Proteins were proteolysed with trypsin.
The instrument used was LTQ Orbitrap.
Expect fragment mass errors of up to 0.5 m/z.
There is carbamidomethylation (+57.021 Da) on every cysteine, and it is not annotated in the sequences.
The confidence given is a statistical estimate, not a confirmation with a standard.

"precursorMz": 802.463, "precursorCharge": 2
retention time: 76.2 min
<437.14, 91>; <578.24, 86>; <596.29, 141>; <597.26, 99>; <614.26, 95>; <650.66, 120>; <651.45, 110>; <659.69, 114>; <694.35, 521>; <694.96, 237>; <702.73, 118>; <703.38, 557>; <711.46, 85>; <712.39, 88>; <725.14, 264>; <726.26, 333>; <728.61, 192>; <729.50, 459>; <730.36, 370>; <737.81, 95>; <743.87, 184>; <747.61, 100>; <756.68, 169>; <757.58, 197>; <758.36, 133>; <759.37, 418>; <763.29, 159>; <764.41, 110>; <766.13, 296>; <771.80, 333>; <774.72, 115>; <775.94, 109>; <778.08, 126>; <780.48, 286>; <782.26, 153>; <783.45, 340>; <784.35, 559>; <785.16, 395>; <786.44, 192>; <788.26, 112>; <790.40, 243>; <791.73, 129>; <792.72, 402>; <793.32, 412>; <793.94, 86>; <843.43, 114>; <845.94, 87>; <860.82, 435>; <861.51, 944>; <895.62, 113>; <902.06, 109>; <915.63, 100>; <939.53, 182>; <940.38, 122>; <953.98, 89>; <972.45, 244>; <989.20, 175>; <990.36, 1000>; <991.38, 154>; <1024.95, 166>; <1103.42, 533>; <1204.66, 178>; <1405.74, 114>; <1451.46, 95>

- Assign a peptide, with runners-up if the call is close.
  VVSNTIEPLTLFHK(+6)
Confidence: 99%

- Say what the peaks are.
  437.14 (y3) | 596.29 (b6-H2O) | 614.26 (b6) | 659.69 (y11(2+)) | 703.38 (y12(2+)) | 725.14 (b7-H2O) | 726.26 (b13(2+) or b7-NH3) | 793.32 (precursor-H2O(2+)) | 843.43 (y7-H2O) | 861.51 (y7) | 972.45 (y8-H2O) | 990.36 (y8) | 991.38 (y8 13C) | 1103.42 (y9) | 1204.66 (y10) | 1405.74 (y12) | 1451.46 (b13)

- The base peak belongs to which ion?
  For m/z 990.36, the assignment is y8: the last 8 residues (EPLTLFHK), charge 1+.

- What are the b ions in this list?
  b6 and b13.